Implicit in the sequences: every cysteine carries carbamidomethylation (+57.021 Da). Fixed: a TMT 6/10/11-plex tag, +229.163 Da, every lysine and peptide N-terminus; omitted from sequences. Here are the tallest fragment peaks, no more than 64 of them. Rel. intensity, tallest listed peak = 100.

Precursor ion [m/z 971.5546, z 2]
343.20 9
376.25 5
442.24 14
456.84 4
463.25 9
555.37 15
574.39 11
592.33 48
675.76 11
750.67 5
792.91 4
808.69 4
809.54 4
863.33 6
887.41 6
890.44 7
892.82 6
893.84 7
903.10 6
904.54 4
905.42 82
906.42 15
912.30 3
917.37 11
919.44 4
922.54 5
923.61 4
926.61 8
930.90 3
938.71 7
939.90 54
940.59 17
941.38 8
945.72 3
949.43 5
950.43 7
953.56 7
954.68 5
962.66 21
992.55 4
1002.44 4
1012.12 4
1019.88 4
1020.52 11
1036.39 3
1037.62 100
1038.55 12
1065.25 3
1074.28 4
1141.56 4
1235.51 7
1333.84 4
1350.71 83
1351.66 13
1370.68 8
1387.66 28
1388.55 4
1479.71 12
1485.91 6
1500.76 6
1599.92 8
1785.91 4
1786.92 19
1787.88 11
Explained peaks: 376.25 = y1 +K | 463.25 = y2 +S | 592.33 = y3 +E | 905.42 = y6 +PTD | 1387.66 = y10 | 1500.76 = y11 +I | 1599.92 = y12 +V | 343.20 = b1 +L | 442.24 = b2 +V | 555.37 = b3 +I | 922.54 = b6 +PNR | 1037.62 = b7 +D | 1350.71 = b10 +PTD | 675.76 = b10²⁺ | 1479.71 = b11 +E | 574.39 = y3-H2O | 887.41 = y6-H2O | 1002.44 = y7-H2O | 1370.68 = y10-NH3 | 904.54 = b6-H2O | 1020.52 = y7 or b7-NH3 | 962.66 = parent-H2O²⁺ | 906.42 = y6+i | 923.61 = b6+i | 1038.55 = b7+i | 1351.66 = b10+i | 1388.55 = y10+i
Proposed sequence: LVIPNRDPTDESK
Estimated probability: 99%
PTMs: only the fixed ones
Calculated monoisotopic mass: 1941.0937 Da
Explained intensity: 67%
Bonds covered: 8 of 12
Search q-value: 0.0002
Protein: Tensin-1 (TNS1, Q9HBL0)
Taxon: Homo sapiens
Order not fixed by the main ion series: P4-R6, P8-D10

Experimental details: The sample is from Homo sapiens. The proteins underwent trypsin digestion. Data were collected with CID fragmentation on Orbitrap Fusion. Low-resolution MS/MS; allow 0.5 m/z on fragment masses.